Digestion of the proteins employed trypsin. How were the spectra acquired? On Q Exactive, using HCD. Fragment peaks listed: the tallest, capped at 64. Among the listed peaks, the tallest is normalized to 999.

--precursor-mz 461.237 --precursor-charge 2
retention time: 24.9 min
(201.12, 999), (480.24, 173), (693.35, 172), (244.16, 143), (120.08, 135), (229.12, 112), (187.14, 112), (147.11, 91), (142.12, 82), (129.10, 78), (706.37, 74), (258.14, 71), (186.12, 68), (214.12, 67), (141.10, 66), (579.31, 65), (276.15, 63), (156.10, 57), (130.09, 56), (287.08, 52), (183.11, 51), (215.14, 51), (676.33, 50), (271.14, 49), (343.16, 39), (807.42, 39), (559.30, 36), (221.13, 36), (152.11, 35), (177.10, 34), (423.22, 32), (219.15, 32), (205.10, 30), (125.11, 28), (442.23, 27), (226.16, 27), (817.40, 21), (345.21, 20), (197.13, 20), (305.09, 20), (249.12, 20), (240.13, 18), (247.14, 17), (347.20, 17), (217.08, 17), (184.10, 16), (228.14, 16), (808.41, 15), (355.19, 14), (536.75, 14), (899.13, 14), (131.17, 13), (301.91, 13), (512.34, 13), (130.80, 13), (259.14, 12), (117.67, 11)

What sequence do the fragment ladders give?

The precursor appears at m/z 461.237 with charge 2+; its neutral mass is 920.459 Da.

Reading the y ions from the C-terminus, with water plus a proton (19.018) as the start:
y1 147.11: +128.09 = K
y2 276.15: +129.04 = E
y3 423.22: +147.07 = F
y4 480.24: +57.02 = G
y5 579.31: +99.07 = V
y6 693.35: +114.04 = N
MH+ minus the last y ion: 228.12 = a mass that would fit D + L/I, or E + V

b ladder from the N-terminus, baseline proton = 1.007:
b2 229.12: +228.11 = a mass that would fit D + L/I, or E + V, or M + P
b3 343.16: +114.04 = N
b4 442.23: +99.07 = V

Together the steps give <228.11>NVGFEK, with each open stretch written as its mass.

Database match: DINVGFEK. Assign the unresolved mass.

DI accounts for the 228.11 gap (calc. 228.111).
Total: 920.460 Da calculated, 920.459 Da from the precursor.

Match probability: 0.99
Ions assigned:
147.11 y1
276.15 y2
423.22 y3
480.24 y4
579.31 y5
693.35 y6
229.12 b2
343.16 b3
442.23 b4
129.10 y1-H2O
130.09 y1-NH3
258.14 y2-H2O
676.33 y6-NH3
201.12 a2
177.10 internal GF-CO
186.12 internal NV-CO
205.10 internal GF
214.12 internal NV
228.14 internal IN
271.14 internal NVG
120.08 imm. F
Further peaks fit a co-eluting peptide: LTFVDTPK (2+), giving b2 215.14, y2 244.16, y3 345.21, y5 559.30, y6 706.37, y7 807.42